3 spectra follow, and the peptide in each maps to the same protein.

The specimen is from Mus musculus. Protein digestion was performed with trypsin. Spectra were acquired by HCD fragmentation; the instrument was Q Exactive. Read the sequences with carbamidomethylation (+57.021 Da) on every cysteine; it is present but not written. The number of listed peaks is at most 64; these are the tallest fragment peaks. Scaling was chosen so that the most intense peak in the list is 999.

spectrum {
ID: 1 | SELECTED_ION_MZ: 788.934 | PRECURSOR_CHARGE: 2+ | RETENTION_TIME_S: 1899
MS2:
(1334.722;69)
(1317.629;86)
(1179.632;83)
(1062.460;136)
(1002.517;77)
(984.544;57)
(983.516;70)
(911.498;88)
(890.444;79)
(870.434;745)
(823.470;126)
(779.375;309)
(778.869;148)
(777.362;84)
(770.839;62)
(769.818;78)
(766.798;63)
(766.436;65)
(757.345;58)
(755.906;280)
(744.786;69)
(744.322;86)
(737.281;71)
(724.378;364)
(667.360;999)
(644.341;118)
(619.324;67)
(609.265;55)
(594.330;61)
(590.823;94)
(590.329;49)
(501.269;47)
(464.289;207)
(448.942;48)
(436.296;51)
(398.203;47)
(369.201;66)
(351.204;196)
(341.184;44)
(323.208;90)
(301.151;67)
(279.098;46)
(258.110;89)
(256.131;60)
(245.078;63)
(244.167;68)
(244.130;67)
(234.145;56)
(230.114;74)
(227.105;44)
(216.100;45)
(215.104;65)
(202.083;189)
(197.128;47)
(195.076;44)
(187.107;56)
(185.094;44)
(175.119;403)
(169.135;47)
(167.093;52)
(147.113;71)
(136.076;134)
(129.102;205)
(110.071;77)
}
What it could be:
#1 KDPGPVIPEPEKDR	90%
Assigned peaks:
y1	175.12
b2-NH3	227.11
b2	244.13
b3	341.18
internal PGPV	351.20
b4	398.20
internal PGPVI	464.29
y10^2	590.33
b6	594.33
y5	644.34
y12^2	667.36
y7	870.43
y8	983.52
y10	1179.63

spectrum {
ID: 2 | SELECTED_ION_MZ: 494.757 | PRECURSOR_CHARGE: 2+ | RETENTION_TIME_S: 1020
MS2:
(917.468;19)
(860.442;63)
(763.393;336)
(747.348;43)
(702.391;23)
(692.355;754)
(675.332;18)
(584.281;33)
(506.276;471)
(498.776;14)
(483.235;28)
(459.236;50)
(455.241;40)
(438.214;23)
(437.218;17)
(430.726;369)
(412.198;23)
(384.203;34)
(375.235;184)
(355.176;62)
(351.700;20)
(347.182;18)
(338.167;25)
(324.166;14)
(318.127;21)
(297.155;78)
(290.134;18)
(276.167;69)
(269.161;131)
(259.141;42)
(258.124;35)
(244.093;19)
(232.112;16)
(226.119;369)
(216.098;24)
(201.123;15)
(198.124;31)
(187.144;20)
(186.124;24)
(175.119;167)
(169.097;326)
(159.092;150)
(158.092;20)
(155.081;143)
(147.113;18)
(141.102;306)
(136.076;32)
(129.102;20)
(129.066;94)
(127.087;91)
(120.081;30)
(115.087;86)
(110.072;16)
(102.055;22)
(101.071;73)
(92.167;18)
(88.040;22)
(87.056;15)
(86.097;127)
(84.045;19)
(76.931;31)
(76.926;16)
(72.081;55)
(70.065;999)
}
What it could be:
#1 AGPAWMVTR	99%
Assigned peaks:
immonium P	70.07
immonium V	72.08
a2	101.07
internal GP-CO	127.09
b2	129.07
internal PA-CO	141.10
internal GP	155.08
y1-NH3	158.09
immonium W	159.09
internal PA	169.10
y1	175.12
a3	198.12
internal VT	201.12
b3	226.12
internal AW	258.12
y2-NH3	259.14
a4	269.16
y2	276.17
internal WM-CO	290.13
b4	297.16
internal WM	318.13
y5-NH3^2	338.17
internal PAW	355.18
y3	375.24
internal GPAW	412.20
y7^2	430.73
a5	455.24
y8^2	459.24
b5	483.24
y4	506.28
y5-NH3	675.33
y5	692.36
y6	763.39
y7	860.44
y8	917.47

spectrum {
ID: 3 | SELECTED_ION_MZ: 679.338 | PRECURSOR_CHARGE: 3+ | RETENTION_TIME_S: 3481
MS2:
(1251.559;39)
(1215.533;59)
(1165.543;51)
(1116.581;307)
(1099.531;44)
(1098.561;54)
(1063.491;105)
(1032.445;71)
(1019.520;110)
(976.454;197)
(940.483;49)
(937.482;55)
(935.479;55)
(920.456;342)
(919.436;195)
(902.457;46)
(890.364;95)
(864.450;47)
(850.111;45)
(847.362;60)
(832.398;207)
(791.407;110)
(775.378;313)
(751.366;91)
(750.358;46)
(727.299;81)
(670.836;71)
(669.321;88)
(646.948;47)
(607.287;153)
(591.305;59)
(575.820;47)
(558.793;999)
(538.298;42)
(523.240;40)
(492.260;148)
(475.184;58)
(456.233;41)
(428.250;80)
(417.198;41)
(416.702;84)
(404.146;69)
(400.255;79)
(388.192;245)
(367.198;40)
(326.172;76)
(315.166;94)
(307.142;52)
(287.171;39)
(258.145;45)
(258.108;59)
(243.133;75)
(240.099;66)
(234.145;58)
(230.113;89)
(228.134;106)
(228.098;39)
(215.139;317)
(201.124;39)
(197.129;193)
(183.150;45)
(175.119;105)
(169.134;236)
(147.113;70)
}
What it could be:
#1 SGLGLGAASASTSGSGPADSVMR	99%
Assigned peaks:
y1	175.12
internal GLG	228.13
internal AAS	230.11
b3	258.15
a4	287.17
b4	315.17
y7^2	388.19
a5	400.26
y8^2	416.70
b5	428.25
y4	492.26
y11-H2O^2	523.24
b7-H2O	538.30
y5	607.29
y7	775.38
y8	832.40
y9	919.44
y10	976.45
y11	1063.49
b14-H2O	1099.53
y13	1251.56

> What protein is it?
Microtubule-associated protein 6 (Map6, Q7TSJ2).

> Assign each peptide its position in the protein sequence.
SGLGLGAASASTSGSGPADSVMR (98-120), AGPAWMVTR (239-247), KDPGPVIPEPEKDR (717-730).

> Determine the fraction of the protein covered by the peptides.
Of 906 residues, they cover 46 (5%).